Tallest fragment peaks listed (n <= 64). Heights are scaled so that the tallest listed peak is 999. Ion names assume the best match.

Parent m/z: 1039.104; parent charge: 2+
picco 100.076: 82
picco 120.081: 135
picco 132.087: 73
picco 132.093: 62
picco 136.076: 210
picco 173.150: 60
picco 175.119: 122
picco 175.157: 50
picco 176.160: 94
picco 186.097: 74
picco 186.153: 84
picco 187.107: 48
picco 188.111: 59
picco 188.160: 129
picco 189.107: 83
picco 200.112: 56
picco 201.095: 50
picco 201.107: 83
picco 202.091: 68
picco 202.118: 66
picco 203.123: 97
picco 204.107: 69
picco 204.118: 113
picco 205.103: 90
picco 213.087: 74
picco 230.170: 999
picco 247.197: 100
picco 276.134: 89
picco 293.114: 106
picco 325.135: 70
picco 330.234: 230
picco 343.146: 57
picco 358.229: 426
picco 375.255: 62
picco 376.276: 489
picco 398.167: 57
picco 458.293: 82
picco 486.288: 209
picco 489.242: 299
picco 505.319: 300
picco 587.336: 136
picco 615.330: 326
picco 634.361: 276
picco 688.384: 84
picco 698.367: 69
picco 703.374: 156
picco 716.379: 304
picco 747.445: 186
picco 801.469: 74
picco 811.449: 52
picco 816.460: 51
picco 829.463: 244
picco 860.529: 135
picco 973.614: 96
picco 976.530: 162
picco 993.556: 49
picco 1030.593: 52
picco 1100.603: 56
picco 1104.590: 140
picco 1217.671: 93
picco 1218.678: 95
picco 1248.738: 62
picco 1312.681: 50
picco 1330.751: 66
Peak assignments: 376.28 [y(1)] | 505.32 [y(2)] | 634.36 [y(3)] | 747.45 [y(4)] | 860.53 [y(5)] | 973.61 [y(6)] | 1248.74 [y(8)] | 358.23 [b(1)] | 486.29 [b(2)] | 615.33 [b(3)] | 716.38 [b(4)] | 829.46 [b(5)] | 976.53 [b(6)] | 1104.59 [b(7)] | 1217.67 [b(8)] | 1330.75 [b(9)] | 698.37 [b(4)-H2O] | 811.45 [b(5)-H2O] | 330.23 [a(1)] | 458.29 [a(2)] | 587.34 [a(3)] | 688.38 [a(4)] | 801.47 [a(5)] | 1030.59 [prec-NH3++] | 276.13 [internal FQ] | 120.08 [immonium F] | 230.17 [whole tag] | 1218.68 [b(8) 13C]
Peptide candidates:
1. (+229.16)-QQETLFQLLIEEK(+229.16) (confidence 99%)
Modifications: a TMT 6/10/11-plex tag on the N-terminus and a TMT 6/10/11-plex tag on K13
Molecular formula: C89[13C]8H159N19[15N]2O28
Share of listed intensity explained: 64%
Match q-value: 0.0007
Measured neutral mass: 2076.193 Da

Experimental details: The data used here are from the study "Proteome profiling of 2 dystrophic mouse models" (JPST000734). The biological source of the sample is Mus musculus. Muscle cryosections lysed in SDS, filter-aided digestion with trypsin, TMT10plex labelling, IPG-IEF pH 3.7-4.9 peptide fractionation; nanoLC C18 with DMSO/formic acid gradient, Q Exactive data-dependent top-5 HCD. The sample: strain: C57BL/6 background; material: tibialis anterior muscle; health: mixed: healthy and Duchenne muscular dystrophy models; time: 80 weeks of age; multiplexed genotypes: wild type, mdx, mdx52 (3 mice each); fraction: IEF fraction 39. Proteins were proteolysed with trypsin. Recorded with HCD fragmentation (instrument: Q Exactive).